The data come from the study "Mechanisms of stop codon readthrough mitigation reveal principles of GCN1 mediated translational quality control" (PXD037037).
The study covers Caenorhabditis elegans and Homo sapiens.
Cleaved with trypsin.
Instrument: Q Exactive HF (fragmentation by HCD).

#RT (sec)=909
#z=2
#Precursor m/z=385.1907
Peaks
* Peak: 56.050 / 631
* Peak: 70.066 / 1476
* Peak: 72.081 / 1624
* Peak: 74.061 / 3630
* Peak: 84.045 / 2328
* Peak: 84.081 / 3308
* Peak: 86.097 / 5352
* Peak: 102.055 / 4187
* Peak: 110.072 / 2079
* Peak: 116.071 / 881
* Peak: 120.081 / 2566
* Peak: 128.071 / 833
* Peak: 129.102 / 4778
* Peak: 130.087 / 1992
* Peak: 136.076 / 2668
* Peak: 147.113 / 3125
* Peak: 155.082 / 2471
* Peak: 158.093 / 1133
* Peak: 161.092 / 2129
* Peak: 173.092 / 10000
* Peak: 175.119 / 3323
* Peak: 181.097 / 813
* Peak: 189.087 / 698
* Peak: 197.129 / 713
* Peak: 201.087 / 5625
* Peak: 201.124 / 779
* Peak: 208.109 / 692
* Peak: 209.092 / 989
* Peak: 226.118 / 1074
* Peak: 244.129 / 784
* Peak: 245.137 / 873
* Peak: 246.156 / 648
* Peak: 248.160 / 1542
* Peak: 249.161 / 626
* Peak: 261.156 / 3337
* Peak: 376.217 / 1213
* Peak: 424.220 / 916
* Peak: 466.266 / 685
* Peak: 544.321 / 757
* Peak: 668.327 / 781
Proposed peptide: TSDAFTK - 0.98
Elemental formula: C33H52N8O13; Calculated monoisotopic mass: 768.3654 Da; Matched intensity: 30%; Backbone bonds with an ion: 5 of 6; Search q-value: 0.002; Protein: Leucine carboxyl methyltransferase 1 (lcmt-1, P46554); Residues: 243-249; Taxon: Caenorhabditis elegans; Observed mass: 768.367 Da
Peak labels: a1 (74.06); immonium K-NH3 (84.08); immonium F (120.08); y1-H2O (129.10); y1-NH3 (130.09); y1 (147.11); a2 (161.09); b2 (189.09); y2 (248.16); y4 (466.27); y6 (668.33)